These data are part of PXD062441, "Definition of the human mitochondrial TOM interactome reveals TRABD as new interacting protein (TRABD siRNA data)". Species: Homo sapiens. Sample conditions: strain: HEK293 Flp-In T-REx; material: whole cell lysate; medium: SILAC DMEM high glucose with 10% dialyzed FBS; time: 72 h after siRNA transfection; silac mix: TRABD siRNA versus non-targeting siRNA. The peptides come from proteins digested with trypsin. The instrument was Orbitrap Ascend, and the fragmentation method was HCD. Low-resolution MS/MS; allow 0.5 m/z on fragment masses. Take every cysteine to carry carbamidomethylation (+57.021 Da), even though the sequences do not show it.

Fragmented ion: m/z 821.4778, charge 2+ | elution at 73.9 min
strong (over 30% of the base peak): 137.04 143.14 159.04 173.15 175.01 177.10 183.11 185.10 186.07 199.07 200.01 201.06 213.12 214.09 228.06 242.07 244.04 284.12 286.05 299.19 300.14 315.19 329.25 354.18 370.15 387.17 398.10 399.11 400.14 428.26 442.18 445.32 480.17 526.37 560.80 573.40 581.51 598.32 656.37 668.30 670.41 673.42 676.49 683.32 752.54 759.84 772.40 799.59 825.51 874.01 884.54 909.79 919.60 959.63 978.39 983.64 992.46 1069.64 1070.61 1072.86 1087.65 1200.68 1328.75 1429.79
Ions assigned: 175.01 -> y1 +R; 387.17 -> y3 +VL; 573.40 -> y4 +W; 799.59 -> y6 +LI; 959.63 -> y7 +C; 1087.65 -> y8 +Q; 1200.68 -> y9 +L; 1328.75 -> y11 +GA; 1429.79 -> y12 +T; 213.12 -> b2 +VI; 442.18 -> b5 +TGA; 683.32 -> b7 +LQ; 1069.64 -> b10 +CLI; 185.10 -> a2; 159.04 -> imm. W
Putative peptide: VITGALQCLIWVLR
Confidence: secure, 99%
Molecular formula: C76H128N20O18S | Calculated monoisotopic mass: 1640.9436 Da | Precursor mass error: -1.6 ppm | Share of listed intensity explained: 29% | Bonds covered: 9 of 13 | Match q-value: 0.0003 | Neutral mass: 1640.941 Da